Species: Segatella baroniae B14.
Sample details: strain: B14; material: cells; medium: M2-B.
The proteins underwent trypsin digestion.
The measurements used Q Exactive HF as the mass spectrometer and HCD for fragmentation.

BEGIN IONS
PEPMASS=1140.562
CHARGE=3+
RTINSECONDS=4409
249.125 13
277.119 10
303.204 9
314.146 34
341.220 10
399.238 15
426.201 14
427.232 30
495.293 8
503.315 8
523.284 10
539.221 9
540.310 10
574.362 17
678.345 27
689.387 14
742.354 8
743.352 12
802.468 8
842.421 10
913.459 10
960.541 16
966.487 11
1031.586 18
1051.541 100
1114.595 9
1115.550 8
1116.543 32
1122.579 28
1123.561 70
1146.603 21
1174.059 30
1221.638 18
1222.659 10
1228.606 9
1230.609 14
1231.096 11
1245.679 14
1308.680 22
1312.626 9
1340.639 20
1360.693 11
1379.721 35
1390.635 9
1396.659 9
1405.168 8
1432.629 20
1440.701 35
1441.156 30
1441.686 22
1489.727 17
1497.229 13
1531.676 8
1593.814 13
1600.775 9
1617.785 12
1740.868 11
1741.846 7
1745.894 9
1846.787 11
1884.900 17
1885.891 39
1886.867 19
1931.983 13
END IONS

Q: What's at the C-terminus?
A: Lysine, i.e. K.

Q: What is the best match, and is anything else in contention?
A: AQNLIAEGYIN[Deamidated]GQDWKQEDVDAGTIDASLVGK
Confidence: 98%

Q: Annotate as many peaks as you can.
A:
mz,ion
303.20,y3
503.32,y5
574.36,y6
689.39,y7
802.47,y8
960.54,y10
1031.59,y11
1146.60,y12
1245.68,y13
1360.69,y14
1489.73,y15
1617.79,y16
1745.89,y17
1931.98,y18
966.49,y18²⁺
1116.54,y21²⁺
1174.06,y22²⁺
1230.61,y23²⁺
1340.64,y25²⁺
1405.17,y26²⁺
1440.70,y27²⁺
1497.23,y28²⁺
314.15,b3
427.23,b4
540.31,b5
1600.78,y16-NH3
1396.66,y26-NH3²⁺
523.28,b5-NH3
1228.61,b12-NH3
399.24,a4
341.22,int(NLI)

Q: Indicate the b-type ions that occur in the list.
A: b3, b4 and b5.